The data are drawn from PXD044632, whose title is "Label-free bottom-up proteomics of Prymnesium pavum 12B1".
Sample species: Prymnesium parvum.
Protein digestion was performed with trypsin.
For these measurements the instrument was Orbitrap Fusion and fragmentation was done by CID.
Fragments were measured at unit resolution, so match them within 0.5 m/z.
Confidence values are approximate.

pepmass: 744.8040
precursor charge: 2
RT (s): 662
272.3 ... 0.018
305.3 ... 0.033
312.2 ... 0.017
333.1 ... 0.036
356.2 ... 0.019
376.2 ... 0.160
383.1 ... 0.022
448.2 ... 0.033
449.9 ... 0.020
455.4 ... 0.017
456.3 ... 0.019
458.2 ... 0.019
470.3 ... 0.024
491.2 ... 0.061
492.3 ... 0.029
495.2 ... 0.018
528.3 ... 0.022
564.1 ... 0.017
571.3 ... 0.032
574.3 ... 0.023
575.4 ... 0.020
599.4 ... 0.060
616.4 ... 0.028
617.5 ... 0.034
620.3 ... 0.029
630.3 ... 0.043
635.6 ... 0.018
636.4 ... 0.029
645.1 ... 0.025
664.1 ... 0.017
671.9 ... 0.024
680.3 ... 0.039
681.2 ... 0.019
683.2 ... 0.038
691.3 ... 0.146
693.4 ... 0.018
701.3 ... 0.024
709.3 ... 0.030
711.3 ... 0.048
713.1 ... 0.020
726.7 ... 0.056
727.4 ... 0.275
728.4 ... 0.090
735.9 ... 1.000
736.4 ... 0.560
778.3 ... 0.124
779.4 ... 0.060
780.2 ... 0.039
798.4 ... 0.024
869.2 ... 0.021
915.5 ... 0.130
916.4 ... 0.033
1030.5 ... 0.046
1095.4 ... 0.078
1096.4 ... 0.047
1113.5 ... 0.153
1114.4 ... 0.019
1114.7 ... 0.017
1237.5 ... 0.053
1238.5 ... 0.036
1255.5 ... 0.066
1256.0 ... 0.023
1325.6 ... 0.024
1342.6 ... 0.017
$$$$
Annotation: y3+ 305.3, y4+ 376.2, y5+ 491.2, y6+ 620.3, y7+ 691.3, y8+ 778.3, y9+ 915.5, y10+ 1030.5, y13++ 680.3, b5+ 574.3, b6+ 711.3, b8+ 869.2, b10+ 1113.5, b12+ 1255.5, b3-H2O+ 312.2, b10-H2O+ 1095.4, b12-H2O+ 1237.5, a6+ 683.2, p-H2O++ 735.9, y8+ M+1 779.4, y9+ M+1 916.4, b10+ M+1 1114.4
What it could be:
  EAEEDHSAEDAASK (0.99)
Modified residues: none | Calculated mass: 1487.6012 Da | Matched intensity: 55% | Backbone bonds with an ion: 10 of 13 | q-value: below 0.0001 | Protein match: Uncharacterized protein (AB1Y20_019981, A0AB34JTT7) | Position in protein: 8-21 | Taxon: Prymnesium parvum